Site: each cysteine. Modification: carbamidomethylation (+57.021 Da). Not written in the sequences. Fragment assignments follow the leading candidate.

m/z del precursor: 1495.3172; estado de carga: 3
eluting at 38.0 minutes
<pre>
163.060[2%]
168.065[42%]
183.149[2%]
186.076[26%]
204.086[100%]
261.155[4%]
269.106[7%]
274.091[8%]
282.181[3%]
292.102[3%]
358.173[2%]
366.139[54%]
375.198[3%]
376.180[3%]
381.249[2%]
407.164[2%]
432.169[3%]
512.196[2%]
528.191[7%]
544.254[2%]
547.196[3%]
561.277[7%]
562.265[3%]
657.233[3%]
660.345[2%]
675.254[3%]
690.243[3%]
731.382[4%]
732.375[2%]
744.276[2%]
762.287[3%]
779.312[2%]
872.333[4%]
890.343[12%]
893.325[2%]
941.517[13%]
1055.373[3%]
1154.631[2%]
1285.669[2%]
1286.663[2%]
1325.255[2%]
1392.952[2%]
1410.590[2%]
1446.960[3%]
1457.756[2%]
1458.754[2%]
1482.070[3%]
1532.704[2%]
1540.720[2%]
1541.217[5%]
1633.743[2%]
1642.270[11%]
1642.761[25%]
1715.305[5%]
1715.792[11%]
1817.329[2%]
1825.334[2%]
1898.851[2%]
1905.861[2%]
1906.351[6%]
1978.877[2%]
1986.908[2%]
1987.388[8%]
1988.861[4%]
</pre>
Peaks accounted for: 168.07: oxonium HexNAc-2H2O; 186.08: oxonium HexNAc-H2O; 204.09: oxonium HexNAc; 261.16: y3; 269.11: b2; 282.18: PIA internal; 358.17: y4-NH3; 366.14: oxonium HexHexNAc; 375.20: y4; 381.25: VPIA internal; 432.17: b3; 512.20: oxonium HexHexNAcFuc; 528.19: oxonium Hex2HexNAc; 544.25: y5-NH3; 547.20: b4; 561.28: y5; 660.35: y6; 675.25: b5; 731.38: y7; 744.28: b6-H2O; 762.29: b6; 872.33: b7-H2O; 890.34: b7; 941.52: y9; 1154.63: y11; 1285.67: y12; 1286.66: y12 iso1; 1457.76: y14; 1458.75: y14 iso1; 1540.72: Y0^2+; 1541.22: Y0^2+ iso1; 1642.27: Y1^2+; 1642.76: Y1^2+ iso1; 1905.86: Y4^2+; 1906.35: Y4^2+ iso1
Candidate: MHYDQSQPPYYNVTAMNVPIAVWNGGK, glycosylated (about 1403 Da of glycan, composition uncertain) (fairly confident)

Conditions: Peptides were produced with trypsin as the protease. Fragmentation | HCD.